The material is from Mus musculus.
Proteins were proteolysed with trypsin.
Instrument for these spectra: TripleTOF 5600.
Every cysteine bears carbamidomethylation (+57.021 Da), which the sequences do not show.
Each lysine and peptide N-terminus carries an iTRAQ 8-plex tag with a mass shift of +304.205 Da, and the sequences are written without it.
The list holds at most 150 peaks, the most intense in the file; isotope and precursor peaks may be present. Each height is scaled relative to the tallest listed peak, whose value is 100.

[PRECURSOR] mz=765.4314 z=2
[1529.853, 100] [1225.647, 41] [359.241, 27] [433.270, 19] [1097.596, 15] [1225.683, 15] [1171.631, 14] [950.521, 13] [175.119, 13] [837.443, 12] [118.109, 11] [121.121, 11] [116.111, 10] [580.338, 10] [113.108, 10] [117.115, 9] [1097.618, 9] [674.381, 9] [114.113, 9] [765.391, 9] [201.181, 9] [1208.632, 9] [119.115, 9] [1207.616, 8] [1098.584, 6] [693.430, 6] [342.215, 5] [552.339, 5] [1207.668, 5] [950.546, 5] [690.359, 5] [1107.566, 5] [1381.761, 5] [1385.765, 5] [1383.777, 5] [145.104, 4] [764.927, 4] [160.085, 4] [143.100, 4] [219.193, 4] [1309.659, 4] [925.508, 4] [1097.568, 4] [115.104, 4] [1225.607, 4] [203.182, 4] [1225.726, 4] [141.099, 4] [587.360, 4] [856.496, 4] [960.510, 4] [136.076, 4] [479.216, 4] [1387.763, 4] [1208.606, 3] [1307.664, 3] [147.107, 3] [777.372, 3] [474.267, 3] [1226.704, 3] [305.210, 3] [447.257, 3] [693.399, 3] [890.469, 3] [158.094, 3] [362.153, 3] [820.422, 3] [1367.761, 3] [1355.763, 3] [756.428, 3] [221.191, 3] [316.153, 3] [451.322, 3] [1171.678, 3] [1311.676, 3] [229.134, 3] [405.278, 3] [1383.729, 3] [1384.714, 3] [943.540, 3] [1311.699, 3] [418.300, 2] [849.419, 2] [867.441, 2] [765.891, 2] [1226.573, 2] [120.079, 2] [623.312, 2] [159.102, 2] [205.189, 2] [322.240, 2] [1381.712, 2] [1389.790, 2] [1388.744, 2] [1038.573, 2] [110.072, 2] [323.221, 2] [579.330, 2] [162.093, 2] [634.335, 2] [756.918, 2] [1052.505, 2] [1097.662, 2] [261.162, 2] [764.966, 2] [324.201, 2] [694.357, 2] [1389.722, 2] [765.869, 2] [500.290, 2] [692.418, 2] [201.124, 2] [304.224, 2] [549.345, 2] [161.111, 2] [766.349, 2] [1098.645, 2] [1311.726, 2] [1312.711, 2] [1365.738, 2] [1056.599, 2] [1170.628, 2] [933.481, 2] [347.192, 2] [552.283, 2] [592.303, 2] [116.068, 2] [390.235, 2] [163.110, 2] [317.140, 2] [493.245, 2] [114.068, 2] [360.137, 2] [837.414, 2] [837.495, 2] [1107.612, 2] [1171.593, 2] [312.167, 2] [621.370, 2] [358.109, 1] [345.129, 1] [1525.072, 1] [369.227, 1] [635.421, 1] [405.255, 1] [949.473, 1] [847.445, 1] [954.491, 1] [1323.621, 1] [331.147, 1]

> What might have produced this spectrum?
QFIYSLDLAR
Est. probability: 99%

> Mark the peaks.
175.119	y1
359.241	y3
474.267	y4
587.360	y5
674.381	y6
837.443	y7
950.521	y8
1097.596	y9
433.270	b1
580.338	b2
693.430	b3
856.496	b4
1056.599	b6
1171.631	b7
1355.763	b9
158.094	y1-NH3
342.215	y3-NH3
820.422	y7-NH3
925.508	b5-H2O
1038.573	b6-H2O
405.278	a1
552.339	a2
756.428	precursor-H2O^2
756.918	precursor-NH3^2
1529.853	precursor
316.153	int SLD
479.216	int YSLD
136.076	Imm-Y
113.108	tag reporter
114.113	tag reporter
115.104	tag reporter
116.111	tag reporter
117.115	tag reporter
118.109	tag reporter
119.115	tag reporter
121.121	tag reporter

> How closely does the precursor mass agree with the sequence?
The calculated m/z equals 765.4351; accordingly, the error equals -4.8 ppm.

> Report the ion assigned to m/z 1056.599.
Ion b6 is the peak at m/z 1056.599: the first 6 residues (QFIYSL), charge 1+.